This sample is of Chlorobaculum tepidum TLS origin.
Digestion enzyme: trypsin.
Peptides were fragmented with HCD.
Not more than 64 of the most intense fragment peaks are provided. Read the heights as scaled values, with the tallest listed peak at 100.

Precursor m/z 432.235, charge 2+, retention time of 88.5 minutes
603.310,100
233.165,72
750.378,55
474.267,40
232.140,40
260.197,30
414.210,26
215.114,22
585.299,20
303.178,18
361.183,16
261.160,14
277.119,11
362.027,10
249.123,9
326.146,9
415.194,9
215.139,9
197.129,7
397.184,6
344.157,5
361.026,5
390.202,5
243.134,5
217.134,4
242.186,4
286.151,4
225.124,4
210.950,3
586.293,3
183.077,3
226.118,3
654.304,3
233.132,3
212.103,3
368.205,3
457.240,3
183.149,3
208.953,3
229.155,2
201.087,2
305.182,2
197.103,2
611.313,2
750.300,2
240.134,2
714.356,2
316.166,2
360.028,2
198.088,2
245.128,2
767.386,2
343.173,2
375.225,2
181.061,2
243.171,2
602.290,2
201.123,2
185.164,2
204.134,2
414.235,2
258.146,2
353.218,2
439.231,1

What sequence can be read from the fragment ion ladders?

In neutral form, the 2+ precursor at m/z 432.235 has a mass of 862.455 Da.

y ladder, starting at 19.018 for water plus a proton, read from the C-terminus:
y2 232.140: +213.122 = a gap that fits G + R, or N + V (order open)
y3 361.183: +129.043 = E
y4 474.267: +113.084 = L/I
y5 603.310: +129.043 = E
y6 750.378: +147.068 = F
Step from the final y ion to the whole peptide (MH+): 113.08 = L/I

The b series is read from the N-terminus and starts from a proton (1.007):
b2 261.160: +260.153 = a gap that fits F + L/I (order open)
b3 390.202: +129.042 = E

Partial sequence: LFELE(213.122 Da). Leu and Ile weigh the same, so both are written L.

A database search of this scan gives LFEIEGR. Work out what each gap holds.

The gap of 213.122 is GR, calculated 213.123.
Calculated mass 862.455 Da; observed 862.455 Da.

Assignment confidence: 99%
Fragment annotation:
mz,ion
232.140,y2
361.183,y3
474.267,y4
603.310,y5
750.378,y6
261.160,b2
390.202,b3
215.114,y2-NH3
343.173,y3-H2O
344.157,y3-NH3
457.240,y4-NH3
585.299,y5-H2O
233.165,a2
215.139,internal EI-CO
225.124,internal EI-H2O
243.134,internal EI
249.123,internal FE-CO
277.119,internal FE